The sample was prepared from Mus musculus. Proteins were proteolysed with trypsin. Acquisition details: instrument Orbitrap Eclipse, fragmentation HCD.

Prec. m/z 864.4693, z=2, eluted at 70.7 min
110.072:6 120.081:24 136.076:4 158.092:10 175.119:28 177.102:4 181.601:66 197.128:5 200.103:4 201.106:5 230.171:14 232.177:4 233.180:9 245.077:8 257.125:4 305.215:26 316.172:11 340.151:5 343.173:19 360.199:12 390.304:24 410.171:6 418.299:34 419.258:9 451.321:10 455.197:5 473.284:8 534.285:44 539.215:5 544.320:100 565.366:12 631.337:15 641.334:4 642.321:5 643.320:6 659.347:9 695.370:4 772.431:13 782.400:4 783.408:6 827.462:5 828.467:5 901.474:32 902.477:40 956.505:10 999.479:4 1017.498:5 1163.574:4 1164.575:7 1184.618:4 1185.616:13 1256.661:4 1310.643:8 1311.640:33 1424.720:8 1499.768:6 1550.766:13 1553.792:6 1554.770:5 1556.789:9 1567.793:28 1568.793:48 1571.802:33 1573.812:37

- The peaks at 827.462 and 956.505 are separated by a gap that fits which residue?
  Peak-to-peak difference 129.043; matches glutamate (E), residue mass 129.043.

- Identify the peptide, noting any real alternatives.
  (tmtpro)-IFFDEIDAIGGAR (0.99)

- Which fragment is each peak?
  175.12 y1 +R | 360.20 y4 +GGA | 473.28 y5 +I | 544.32 y6 +A | 659.35 y7 +D | 772.43 y8 +I | 901.47 y9 +E | 1163.57 y11 +FD | 1310.64 y12 +F | 418.30 b1 +(tmtpro)-I | 565.37 b2 +F | 827.46 b4 +FD | 956.51 b5 +E | 1184.62 b7 +ID | 158.09 y1-NH3 | 343.17 y4-NH3 | 641.33 y7-H2O | 642.32 y7-NH3 | 999.48 y10-NH3 | 390.30 a1 | 410.17 int. FFD | 539.22 int. FFDE | 120.08 immonium F | 305.22 cleaved tag

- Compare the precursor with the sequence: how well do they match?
  The deviation from the calculated m/z of 864.4680 is +1.5 ppm.

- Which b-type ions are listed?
  b1, b2, b4, b5 and b7.

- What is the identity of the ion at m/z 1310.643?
  m/z 1310.643 = y12; the last 12 residues (FFDEIDAIGGAR), charge 1+.